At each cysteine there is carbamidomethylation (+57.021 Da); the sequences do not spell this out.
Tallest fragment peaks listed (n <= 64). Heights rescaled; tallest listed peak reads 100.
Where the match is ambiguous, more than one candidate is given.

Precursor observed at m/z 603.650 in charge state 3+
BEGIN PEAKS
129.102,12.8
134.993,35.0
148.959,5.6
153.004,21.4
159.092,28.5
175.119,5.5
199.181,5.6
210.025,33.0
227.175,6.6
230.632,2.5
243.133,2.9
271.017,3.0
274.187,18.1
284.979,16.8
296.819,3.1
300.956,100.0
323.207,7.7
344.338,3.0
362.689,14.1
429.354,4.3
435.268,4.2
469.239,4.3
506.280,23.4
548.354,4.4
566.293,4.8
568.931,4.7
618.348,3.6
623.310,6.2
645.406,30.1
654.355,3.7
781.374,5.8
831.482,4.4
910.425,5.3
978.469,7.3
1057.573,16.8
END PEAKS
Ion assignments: 645.406: y5 | 159.092: immonium W | 1057.573: y8 | 323.207: y5++ | 978.469: b8 | 175.119: y1 | 566.293: b5 | 831.482: y6 | 548.354: y4 | 469.239: b4 | 435.268: y3
Assignment: KPENPWPEWPLIFR (0.90)
Modified residues: none
Molecular formula: C89H125N21O20
Species: Caenorhabditis elegans

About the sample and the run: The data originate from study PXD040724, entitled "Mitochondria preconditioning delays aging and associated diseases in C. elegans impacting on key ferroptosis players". The sample was taken from Caenorhabditis elegans. Sample conditions: material: whole worms; extract: tryptic digest of worm lysate. Protease for the digest: trypsin. Run on Q Exactive.